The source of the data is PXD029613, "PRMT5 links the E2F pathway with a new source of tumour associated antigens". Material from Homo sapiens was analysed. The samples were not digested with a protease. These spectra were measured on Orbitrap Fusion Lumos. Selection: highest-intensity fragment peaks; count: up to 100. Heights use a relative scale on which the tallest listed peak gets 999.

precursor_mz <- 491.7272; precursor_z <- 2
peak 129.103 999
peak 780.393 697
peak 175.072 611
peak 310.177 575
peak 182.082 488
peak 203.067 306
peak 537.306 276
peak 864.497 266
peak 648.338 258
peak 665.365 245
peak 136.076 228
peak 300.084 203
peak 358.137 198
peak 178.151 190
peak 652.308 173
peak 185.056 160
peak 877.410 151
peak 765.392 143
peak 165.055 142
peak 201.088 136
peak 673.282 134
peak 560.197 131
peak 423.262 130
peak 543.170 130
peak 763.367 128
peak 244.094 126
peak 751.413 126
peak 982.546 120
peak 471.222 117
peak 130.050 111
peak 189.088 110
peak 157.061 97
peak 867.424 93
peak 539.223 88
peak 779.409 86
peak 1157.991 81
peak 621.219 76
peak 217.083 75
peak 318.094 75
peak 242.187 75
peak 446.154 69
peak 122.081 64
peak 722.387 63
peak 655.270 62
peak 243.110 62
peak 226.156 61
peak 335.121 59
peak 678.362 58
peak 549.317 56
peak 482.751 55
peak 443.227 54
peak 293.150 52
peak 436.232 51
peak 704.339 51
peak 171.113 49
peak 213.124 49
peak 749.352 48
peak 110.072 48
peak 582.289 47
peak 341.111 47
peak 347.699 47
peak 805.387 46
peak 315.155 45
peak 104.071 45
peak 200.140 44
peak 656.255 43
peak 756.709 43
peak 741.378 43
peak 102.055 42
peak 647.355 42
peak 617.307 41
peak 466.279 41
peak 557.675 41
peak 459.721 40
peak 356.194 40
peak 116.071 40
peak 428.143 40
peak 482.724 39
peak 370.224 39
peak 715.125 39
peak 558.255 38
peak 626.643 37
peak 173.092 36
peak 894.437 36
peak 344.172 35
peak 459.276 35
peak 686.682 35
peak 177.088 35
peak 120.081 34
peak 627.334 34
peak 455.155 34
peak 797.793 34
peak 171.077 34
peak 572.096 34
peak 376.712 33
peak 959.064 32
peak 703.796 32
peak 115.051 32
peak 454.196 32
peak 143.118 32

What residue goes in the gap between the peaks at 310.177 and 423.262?
The step is 113.085; leucine or isoleucine (L/I) has residue mass 113.084 and matches it.

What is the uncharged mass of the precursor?
M = (m/z − 1.00728) × 2 = 981.440 Da.

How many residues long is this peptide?
Length: 8 residues.

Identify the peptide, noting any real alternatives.
DSDQNLKY [very strong]

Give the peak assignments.
m/z 136.076: immonium Y
m/z 175.072: a2
m/z 182.082: y1
m/z 185.056: b2-18
m/z 203.067: b2
m/z 242.187: internal-LK
m/z 243.110: internal-QN
m/z 244.094: internal-DQ
m/z 293.150: y2-17
m/z 300.084: b3-18
m/z 310.177: y2
m/z 318.094: b3
m/z 356.194: internal-QNL
m/z 358.137: internal-DQN
m/z 423.262: y3
m/z 428.143: b4-18
m/z 446.154: b4
m/z 471.222: internal-DQNL
m/z 482.724: precursor-18^2
m/z 537.306: y4
m/z 543.170: b5-17
m/z 560.197: b5
m/z 648.338: y5-17
m/z 655.270: b6-18
m/z 656.255: b6-17
m/z 665.365: y5
m/z 673.282: b6
m/z 763.367: y6-17
m/z 780.393: y6
m/z 867.424: y7
Likely also present: SENAHIIEA, charge 2, m/z 492.24; its peaks: b2 217.083, b5 539.223, b6 652.308, b7 765.392, b8 894.437